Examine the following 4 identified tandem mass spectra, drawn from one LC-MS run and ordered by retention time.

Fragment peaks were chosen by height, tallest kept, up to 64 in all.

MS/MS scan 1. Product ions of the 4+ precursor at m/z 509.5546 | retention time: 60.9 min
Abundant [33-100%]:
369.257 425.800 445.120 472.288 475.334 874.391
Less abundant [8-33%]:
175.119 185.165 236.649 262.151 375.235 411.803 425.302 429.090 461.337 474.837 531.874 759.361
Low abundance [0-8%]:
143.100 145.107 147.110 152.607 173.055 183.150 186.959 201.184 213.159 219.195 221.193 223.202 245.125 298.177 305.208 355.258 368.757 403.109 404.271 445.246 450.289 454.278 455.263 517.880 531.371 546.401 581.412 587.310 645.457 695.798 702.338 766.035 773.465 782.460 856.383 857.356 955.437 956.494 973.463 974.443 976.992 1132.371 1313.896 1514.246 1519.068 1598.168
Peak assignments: int(N[Deamidated]G) 173.055 | y1 175.119 | int(LV-CO) 185.165 | int(LV) 213.159 | y4^2 236.649 | y2-NH3 245.125 | y2 262.151 | int(PLS) 298.177 | intact tag 305.208 | b1^2 369.257 | y3 375.235 | int(N[Deamidated]GDD) 403.109 | b2^2 425.800 | y4-H2O 454.278 | y4-NH3 455.263 | y4 472.288 | b3^2 475.334 | b4^2 531.874 | b5^2 581.412 | y5 587.310 | y6 702.338 | y7 759.361 | b9-H2O^2 773.465 | b9^2 782.460 | y8-H2O 856.383 | y8-NH3 857.356 | y8 874.391 | y9-H2O 955.437 | y9 973.463
ID: [iTRAQ8plex]-K[iTRAQ8plex]LVIVN[Deamidated]GDDPLSR (prob. 0.90)
Monoisotopic mass: 2034.1935 Da
Error: -2.0 ppm
Intensity explained: 68%
Protein match: DNA-directed RNA polymerase subunit (Polr2a, D4A5A6)
Location: 1019-1031
Precursor neutral mass: 2034.189 Da

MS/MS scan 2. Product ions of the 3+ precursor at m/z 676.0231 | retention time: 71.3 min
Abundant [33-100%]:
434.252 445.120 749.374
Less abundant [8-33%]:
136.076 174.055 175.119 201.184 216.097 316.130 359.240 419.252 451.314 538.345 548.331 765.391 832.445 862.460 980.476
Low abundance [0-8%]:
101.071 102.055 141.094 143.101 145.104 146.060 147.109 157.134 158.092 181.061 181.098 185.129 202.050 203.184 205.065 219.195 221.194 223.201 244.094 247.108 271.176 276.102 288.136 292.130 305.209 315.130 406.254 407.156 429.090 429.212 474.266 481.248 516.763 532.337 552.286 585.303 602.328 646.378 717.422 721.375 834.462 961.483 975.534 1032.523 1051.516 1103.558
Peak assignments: immonium Q 101.071 | immonium E 102.055 | immonium Y 136.076 | int(LA-CO) 157.134 | y1-NH3 158.092 | y1 175.119 | int(LA) 185.129 | int(SQ) 216.097 | int(QD) 244.094 | y2-NH3 271.176 | int(PW[Dioxidation]-CO) 288.136 | int(QY) 292.130 | intact tag 305.209 | int(QDA) 315.130 | int(PW[Dioxidation]) 316.130 | y3 359.240 | a1 406.254 | int(YQD) 407.156 | int(PW[Dioxidation]L) 429.212 | b1 434.252 | y4 474.266 | y5-NH3 585.303 | y5 602.328 | a3 721.375 | b3 749.374 | y6 765.391 | a4 834.462 | b4 862.460 | b5 975.534 | y8 980.476 | y9 1051.516
ID: [iTRAQ8plex]-EPW[Dioxidation]LLASQYQDAIR (prob. 0.90)
Monoisotopic mass: 2025.0474 Da
Error: +0.0 ppm
Intensity explained: 61%
Precursor neutral mass: 2025.047 Da

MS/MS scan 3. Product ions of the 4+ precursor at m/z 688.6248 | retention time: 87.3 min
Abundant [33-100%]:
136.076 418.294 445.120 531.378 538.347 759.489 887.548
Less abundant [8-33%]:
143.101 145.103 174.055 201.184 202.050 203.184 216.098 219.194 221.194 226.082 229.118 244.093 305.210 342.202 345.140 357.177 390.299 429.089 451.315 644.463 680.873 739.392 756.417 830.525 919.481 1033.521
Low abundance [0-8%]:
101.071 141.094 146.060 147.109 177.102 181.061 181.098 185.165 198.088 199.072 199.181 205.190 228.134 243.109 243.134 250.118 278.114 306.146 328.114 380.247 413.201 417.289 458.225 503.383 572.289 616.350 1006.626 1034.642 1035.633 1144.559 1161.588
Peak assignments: immonium Q 101.071 | immonium Y 136.076 | int(TN-H2O) 198.088 | int(TN) 216.098 | int(NE-H2O) 226.082 | int(VQ) 228.134 | int(LD) 229.118 | int(QN) 243.109 | int(EL) 243.134 | int(NE) 244.093 | int(NY-CO) 250.118 | int(NY) 278.114 | intact tag 305.210 | int(GFT) 306.146 | int(LLD) 342.202 | int(TNE) 345.140 | int(NEL) 357.177 | a1 390.299 | b1 418.294 | y1 451.315 | int(TNEL) 458.225 | a2 503.383 | b2 531.378 | y2 538.347 | y6-H2O^2 572.289 | b3 644.463 | y3-NH3 739.392 | y3 756.417 | b4 759.489 | b5 830.525 | b6 887.548 | y4 919.481 | y5 1033.521 | y6-NH3 1144.559 | y6 1161.588
ID: [iTRAQ8plex]-ILLDAGFTNELVQNYW[Dioxidation]SK[iTRAQ8plex] (prob. 0.90)
Monoisotopic mass: 2750.4741 Da
Error: -1.4 ppm
Intensity explained: 72%
Protein match: Voltage-dependent calcium channel subunit alpha-2/delta-1 (Cacna2d1, P54290)
Location: 693-710
Precursor neutral mass: 2750.470 Da

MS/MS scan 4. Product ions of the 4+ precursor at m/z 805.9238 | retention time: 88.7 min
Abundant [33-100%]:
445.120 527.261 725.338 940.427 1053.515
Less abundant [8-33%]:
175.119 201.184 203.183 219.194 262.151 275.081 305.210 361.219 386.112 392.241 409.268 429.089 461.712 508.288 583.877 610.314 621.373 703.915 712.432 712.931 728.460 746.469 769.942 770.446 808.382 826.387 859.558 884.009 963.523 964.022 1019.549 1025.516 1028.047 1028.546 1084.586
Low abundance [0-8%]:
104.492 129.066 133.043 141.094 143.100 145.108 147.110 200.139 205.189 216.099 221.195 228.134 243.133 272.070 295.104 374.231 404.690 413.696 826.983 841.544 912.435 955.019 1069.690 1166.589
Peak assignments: immonium C(cam) 133.043 | y1 175.119 | int(NL-CO) 200.139 | int(TN) 216.099 | int(NL) 228.134 | int(IE) 243.133 | y2 262.151 | int(C[Carbamidomethyl]N) 275.081 | intact tag 305.210 | y3 361.219 | b1 392.241 | y4 508.288 | y7^2 583.877 | b2 610.314 | y5 621.373 | y9-NH3^2 703.915 | y9^2 712.432 | y9^2+i 712.931 | b3 725.338 | y10^2 769.942 | y10^2+i 770.446 | b4-H2O 808.382 | b4 826.387 | a5 912.435 | b5 940.427 | y13-NH3^2 955.019 | y13^2 963.523 | y13^2+i 964.022 | a6 1025.516 | y14^2 1028.047 | y14^2+i 1028.546 | b6 1053.515 | y15^2 1084.586 | b7 1166.589
ID: [iTRAQ8plex]-SW[Dioxidation]DTNLIEC[Carbamidomethyl]NLDQELK[iTRAQ8plex]LFVSR (prob. 0.90)
Monoisotopic mass: 3219.6695 Da
Error: -1.1 ppm
Intensity explained: 61%
Protein match: Microtubule-associated protein 1B (Map1b, P15205)
Location: 65-85
Precursor neutral mass: 3219.666 Da

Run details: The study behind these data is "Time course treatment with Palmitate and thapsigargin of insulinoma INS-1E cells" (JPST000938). Taxonomy: Rattus rattus. enzyme=trypsin. For these measurements the instrument was LTQ Orbitrap Velos and fragmentation was done by HCD.